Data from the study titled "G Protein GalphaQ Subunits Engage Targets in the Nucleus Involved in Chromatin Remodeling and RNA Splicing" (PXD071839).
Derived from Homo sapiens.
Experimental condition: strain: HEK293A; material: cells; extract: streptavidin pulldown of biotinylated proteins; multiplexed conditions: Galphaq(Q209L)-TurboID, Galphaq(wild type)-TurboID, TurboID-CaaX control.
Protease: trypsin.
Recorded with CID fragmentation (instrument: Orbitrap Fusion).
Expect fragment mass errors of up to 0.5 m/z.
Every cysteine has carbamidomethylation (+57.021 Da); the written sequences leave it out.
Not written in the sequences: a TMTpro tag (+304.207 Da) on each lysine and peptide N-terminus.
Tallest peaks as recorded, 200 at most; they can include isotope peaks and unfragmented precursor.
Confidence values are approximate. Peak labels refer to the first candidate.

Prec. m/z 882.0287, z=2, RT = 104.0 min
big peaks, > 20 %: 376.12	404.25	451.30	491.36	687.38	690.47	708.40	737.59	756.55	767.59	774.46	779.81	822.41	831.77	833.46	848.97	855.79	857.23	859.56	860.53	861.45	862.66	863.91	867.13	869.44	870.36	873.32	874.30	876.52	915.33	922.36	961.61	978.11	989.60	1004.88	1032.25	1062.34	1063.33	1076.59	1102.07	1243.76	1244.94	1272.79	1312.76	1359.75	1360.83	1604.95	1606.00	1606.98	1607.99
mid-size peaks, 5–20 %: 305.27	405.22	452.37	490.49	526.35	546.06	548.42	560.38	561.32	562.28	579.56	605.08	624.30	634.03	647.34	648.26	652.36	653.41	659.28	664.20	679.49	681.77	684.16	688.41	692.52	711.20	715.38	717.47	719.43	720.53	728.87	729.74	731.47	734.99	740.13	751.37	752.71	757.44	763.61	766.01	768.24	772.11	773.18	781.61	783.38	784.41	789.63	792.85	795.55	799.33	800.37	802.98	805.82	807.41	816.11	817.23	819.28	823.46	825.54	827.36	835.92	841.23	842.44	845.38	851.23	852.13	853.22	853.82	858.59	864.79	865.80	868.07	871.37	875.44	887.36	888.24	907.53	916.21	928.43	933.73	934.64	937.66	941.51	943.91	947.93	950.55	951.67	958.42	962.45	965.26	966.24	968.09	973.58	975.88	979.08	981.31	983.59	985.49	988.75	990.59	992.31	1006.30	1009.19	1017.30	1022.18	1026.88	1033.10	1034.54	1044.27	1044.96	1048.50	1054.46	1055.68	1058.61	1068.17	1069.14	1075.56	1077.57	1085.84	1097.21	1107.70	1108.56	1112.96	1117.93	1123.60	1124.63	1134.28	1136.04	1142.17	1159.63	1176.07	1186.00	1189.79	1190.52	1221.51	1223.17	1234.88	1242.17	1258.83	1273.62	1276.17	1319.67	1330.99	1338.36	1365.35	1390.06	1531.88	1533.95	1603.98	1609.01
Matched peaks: y1 +K at 451.30, y3 +EQ at 708.40, y5 +PA at 876.52, y6 +I at 989.60, y7 +S at 1076.59, y9 +PV at 1272.79, y10 +S at 1359.75, b1 +V at 404.25, b2 +S at 491.36, b4 +PV at 687.38, b5 +S at 774.46, b8 +IPA at 1055.68, b10 +EQ at 1312.76, y2-H2O at 561.32, y7-H2O at 1058.61, a3 at 560.38, prec-H2O++ at 873.32, b1 isotope at 405.22, y1 isotope at 452.37, b4 isotope at 688.41, y6 isotope at 990.59, y7 isotope at 1077.57, y9 isotope at 1273.62, y10 isotope at 1360.83
Sequences that fit:
- VSPVSIPAEQK (near certain, 99%)
Mods: only the fixed ones
Chemical formula: C67[13C]14H137N15[15N]4O23
Monoisotopic mass: 1762.0486 Da
Error: -3.3 ppm
Cleavages seen: 7 of 10
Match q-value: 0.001
Organism: Homo sapiens
Observed mass: 1762.043 Da
Residues the ladder does not order: P3-V4, P7-A8, E9-Q10